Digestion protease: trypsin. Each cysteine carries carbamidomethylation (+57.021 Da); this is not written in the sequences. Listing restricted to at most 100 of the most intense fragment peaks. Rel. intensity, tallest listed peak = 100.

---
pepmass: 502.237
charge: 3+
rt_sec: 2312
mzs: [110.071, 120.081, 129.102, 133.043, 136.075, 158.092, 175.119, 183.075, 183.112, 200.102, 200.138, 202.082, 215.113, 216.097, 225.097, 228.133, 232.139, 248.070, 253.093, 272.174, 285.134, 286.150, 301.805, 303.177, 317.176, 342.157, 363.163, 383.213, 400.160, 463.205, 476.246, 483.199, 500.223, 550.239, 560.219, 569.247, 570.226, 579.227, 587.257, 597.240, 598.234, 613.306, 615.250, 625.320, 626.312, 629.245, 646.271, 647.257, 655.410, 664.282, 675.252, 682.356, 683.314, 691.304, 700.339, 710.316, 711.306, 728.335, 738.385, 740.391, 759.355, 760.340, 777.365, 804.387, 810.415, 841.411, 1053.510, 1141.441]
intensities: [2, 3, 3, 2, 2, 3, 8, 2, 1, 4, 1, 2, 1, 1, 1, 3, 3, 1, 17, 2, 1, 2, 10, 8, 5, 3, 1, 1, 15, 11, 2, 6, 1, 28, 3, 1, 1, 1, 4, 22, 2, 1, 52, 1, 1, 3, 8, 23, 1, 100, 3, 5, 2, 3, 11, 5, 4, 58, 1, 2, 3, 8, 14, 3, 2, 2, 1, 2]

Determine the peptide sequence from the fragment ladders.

Precursor m/z 502.237 at 3+ works out to 1503.689 Da neutral mass.

y ladder as read from the C-terminus, with water plus a proton (19.018) as the base:
y1 175.119: +156.101 = R
y2 232.139: +57.020 = G
y3 303.177: +71.038 = A
y4 463.205: +160.028 = C(+57.02)
y5 550.239: +87.034 = S
y6 664.282: +114.043 = N
y7 777.365: +113.083 = L/I
Intact peptide (MH+) less the final y ion: 727.33 = a stretch that the mass alone does not identify

Stepping through the b ions from the N-terminus, beginning from a proton (1.007):
b2 253.093: +252.086 = possibly D + H (order not shown)
b3 400.160: +147.067 = F
b5 615.250: +215.090 = possibly N + T, or Q + S (order not shown)
b6 728.335: +113.085 = L/I
b7 841.411: +113.076 = L/I

Result: (252.086 Da)F(215.090 Da)LLNSCAGR, incomplete where a mass is shown. Read L as L or I.

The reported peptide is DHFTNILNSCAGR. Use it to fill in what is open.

252.086: DH, 252.086 by calculation
215.090: TN, 215.091 by calculation
Whole peptide: calculated 1503.689 Da, measured 1503.689.

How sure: high
Identified fragments:
immonium H 110.071
immonium F 120.081
immonium C(cam) 133.043
y1-NH3 158.092
y1 175.119
internal NI-CO 200.138
internal NS 202.082
y2-NH3 215.113
internal TN 216.097
a2 225.097
internal NI 228.133
y2 232.139
internal SC 248.070
b2 253.093
internal HF 285.134
y3-NH3 286.150
y3 303.177
internal FTN 363.163
b3 400.160
y4 463.205
internal FTNI 476.246
b4-H2O 483.199
internal HFTN 500.223
y5 550.239
a5 587.257
b5-H2O 597.240
b5 615.250
y6-H2O 646.271
y6-NH3 647.257
y6 664.282
a6 700.339
b6-NH3 711.306
b6 728.335
y7-H2O 759.355
y7-NH3 760.340
y7 777.365
b7 841.411